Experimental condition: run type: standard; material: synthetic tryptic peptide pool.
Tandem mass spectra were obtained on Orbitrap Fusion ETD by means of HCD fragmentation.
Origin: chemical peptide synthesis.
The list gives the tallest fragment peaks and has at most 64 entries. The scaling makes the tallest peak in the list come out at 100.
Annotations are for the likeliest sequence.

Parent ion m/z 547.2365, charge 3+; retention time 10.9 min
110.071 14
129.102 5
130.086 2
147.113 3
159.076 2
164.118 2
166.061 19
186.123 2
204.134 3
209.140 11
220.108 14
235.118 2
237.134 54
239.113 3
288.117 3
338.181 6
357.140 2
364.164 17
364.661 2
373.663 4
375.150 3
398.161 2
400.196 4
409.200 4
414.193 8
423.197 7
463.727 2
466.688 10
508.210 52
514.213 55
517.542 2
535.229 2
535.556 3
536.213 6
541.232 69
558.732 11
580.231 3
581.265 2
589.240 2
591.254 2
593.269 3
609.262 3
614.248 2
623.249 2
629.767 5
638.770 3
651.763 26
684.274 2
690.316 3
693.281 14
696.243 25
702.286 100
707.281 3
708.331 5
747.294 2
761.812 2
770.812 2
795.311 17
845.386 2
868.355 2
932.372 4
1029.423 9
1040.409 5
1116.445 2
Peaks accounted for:
- 147.113: y1
- 204.134: y2
- 364.164: y3
- 536.213: y5
- 696.243: y6
- 795.311: y7
- 398.161: y7++
- 932.372: y8
- 466.688: y8++
- 1029.423: y9
- 1116.445: y10
- 558.732: y10++
- 623.249: y11++
- 651.763: y12++
- 702.286: y13++
- 770.812: y14++
- 514.213: y14+++
- 237.134: b2
- 338.181: b3
- 708.331: b7
- 845.386: b8
- 423.197: b8++
- 638.770: b12++
- 747.294: b14++
- 129.102: y1-H2O
- 130.086: y1-NH3
- 186.123: y2-H2O
- 614.248: y11-H2O++
- 693.281: y13-H2O++
- 761.812: y14-H2O++
- 593.269: b6-H2O
- 690.316: b7-H2O
- 414.193: b8-H2O++
- 463.727: b9-H2O++
- 629.767: b12-H2O++
- 209.140: a2
- 541.232: precursor-H2O+++
- 159.076: internal TG
- 235.118: internal PH
- 239.113: internal HT
- 288.117: internal TGE
- 375.150: internal TGES
- 110.071: H immonium
Top hit: VHTGESPHVC[Carbamidomethyl]GDC[Carbamidomethyl]GK (near certain)
Theoretical neutral mass: 1638.6879 Da; Precursor mass error: -0.1 ppm; Intensity explained: 80%; Backbone bonds with an ion: 13 of 14; Stretches of unproven order: G11-D12